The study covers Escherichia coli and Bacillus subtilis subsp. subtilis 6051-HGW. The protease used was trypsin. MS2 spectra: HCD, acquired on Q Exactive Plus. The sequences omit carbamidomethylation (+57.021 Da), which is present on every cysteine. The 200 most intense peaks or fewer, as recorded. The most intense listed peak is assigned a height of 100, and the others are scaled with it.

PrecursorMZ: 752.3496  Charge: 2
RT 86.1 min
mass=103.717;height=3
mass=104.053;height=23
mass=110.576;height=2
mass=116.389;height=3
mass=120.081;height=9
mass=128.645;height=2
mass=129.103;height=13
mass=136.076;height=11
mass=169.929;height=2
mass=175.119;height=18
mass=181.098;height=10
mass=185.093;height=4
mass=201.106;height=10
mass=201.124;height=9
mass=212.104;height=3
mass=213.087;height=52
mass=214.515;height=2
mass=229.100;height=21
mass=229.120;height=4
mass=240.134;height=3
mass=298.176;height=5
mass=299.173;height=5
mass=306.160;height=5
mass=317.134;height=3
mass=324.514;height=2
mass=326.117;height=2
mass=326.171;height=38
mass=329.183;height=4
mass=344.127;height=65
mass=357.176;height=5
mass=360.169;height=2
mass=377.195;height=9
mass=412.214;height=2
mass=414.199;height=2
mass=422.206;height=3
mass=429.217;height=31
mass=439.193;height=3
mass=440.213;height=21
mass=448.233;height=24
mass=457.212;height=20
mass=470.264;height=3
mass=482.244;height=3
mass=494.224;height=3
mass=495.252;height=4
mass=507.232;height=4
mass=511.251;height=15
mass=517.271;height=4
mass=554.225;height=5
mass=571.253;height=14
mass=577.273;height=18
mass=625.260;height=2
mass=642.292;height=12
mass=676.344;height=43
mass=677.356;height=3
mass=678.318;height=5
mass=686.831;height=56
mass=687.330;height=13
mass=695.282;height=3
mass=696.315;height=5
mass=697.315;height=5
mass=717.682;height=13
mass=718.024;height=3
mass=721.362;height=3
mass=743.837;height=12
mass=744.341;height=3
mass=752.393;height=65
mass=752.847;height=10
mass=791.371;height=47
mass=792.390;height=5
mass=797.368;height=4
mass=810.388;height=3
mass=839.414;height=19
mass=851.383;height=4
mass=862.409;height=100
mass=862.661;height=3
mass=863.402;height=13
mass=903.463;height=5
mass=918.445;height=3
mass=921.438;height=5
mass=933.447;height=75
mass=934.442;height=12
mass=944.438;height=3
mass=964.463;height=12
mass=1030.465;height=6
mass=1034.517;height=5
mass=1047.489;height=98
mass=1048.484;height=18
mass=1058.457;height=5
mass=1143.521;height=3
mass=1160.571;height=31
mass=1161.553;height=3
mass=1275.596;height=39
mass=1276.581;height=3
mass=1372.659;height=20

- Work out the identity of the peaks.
  y1 (175.12), y2 (306.16), y3 (377.20), y4 (448.23), y5 (577.27), y6 (676.34), y7 (791.37), y8 (862.41), y9 (933.45), y10 (1047.49), y11 (1160.57), y12 (1275.60), y13 (1372.66), y13(2+) (686.83), b2 (229.10), b3 (344.13), b4 (457.21), b5 (571.25), b6 (642.29), y3-NH3 (360.17), y10-NH3 (1030.47), y13-NH3(2+) (678.32), b3-H2O (326.12), b5-NH3 (554.23), b6-NH3 (625.26), a2 (201.11), a4 (429.22), precursor-NH3(2+) (743.84), int(PD-CO) (185.09), int(DL-CO) (201.12), int(PD) (213.09), int(DL) (229.12), int(LNA) (299.17), int(PDL) (326.17), int(DLNA) (414.20), int(PDLN) (440.21), int(PDLNA) (511.25), Imm-M (104.05), y13(2+) 13C (687.33), precursor-NH3(2+) 13C (744.34), y9 13C (934.44), y10 13C (1048.48)

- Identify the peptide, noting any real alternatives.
    MPDLNAADVEAAMR (99%)
Probable second peptide in the scan: LGADIIEAGFPASSR (2+, m/z 752.39): b4 (357.18), b5 (470.26), y5 (517.27), y7 (721.36), y9 (921.44)